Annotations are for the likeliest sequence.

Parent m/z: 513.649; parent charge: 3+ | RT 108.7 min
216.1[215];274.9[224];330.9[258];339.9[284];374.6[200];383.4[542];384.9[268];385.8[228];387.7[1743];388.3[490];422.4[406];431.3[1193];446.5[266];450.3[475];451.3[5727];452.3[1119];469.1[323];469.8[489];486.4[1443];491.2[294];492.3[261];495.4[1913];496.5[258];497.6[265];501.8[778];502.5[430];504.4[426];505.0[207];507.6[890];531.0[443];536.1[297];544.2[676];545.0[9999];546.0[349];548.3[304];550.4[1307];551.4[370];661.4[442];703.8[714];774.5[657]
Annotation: y1 +K(tmtpro) 451.3, y2 +V 550.4, y4^2+ +SQ 383.4, b2 +(tmtpro)-DQ 548.3, b4 +LL 774.5, b4^2+ 387.7, b6^2+ +SQ 495.4, b7^2+ +V 545.0, b6-H2O^2+ 486.4, precursor-H2O^3+ 507.6, y1 13C 452.3, y2 13C 551.4
Plausible peptides:
* (tmtpro)-DQLLSQVK(tmtpro) (confidence 0.99)
Modifications: a TMTpro tag on the N-terminus and a TMTpro tag on K8
Elemental formula: C56[13C]14H121N13[15N]4O20
Theoretical neutral mass: 1537.9325 Da
Share of listed intensity explained: 70%
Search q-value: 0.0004
Protein match: Golgin subfamily B member 1 (GOLGB1, Q14789)
Protein positions: 747-754
Protein's organism: Homo sapiens
Neutral mass: 1537.925 Da
Residues whose order the peaks leave open: D1-Q2, S5-Q6

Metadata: Species of origin: Homo sapiens. Recorded for this sample: strain: HEK293A; material: cells; extract: streptavidin pulldown of biotinylated proteins; multiplexed conditions: Galphaq(Q209L)-TurboID, Galphaq(wild type)-TurboID, TurboID-CaaX control. The protease used was trypsin. Recorded with CID fragmentation (instrument: Orbitrap Fusion). Fragment tolerance: 0.5 m/z.